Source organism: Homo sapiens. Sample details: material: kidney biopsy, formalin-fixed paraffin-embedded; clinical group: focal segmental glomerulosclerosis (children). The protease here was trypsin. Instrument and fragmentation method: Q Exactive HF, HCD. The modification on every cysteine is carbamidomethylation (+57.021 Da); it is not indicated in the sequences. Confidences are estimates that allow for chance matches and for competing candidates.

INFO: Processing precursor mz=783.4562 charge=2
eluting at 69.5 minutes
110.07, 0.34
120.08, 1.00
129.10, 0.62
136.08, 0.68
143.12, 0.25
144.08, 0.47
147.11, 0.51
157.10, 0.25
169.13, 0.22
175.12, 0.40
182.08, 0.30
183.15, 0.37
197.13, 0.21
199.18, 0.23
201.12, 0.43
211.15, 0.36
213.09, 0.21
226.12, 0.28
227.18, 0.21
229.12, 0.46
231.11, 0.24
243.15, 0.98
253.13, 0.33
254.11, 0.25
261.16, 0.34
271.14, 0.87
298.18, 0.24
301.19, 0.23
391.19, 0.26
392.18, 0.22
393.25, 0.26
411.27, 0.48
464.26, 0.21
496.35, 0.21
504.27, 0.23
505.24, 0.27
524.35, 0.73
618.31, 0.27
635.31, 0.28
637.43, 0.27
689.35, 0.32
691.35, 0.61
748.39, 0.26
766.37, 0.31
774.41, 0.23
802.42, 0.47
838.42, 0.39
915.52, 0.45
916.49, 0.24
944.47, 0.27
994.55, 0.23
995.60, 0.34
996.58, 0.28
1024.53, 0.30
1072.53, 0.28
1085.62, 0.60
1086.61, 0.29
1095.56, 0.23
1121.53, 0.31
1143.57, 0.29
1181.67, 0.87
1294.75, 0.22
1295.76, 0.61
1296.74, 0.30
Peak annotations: 129.10 is a1+, 147.11 is y1+, 243.15 is a2+, 253.13 is b2-H2O+, 254.11 is b2-NH3+, 261.16 is y2+, 271.14 is b2+, 464.26 is b4-NH3+, 618.31 is y5+, 689.35 is y6+, 915.52 is y8+, 1085.62 is y10+, 1295.76 is y12+
Putative peptide: K(fo)NPLGLIIALDENK (possible, 60%); or (fo)-KNPLGLIIALDENK (unlikely, 30%)
From protein: Maltase-glucoamylase (MGAM, O43451)
Measured neutral mass: 1564.898 Da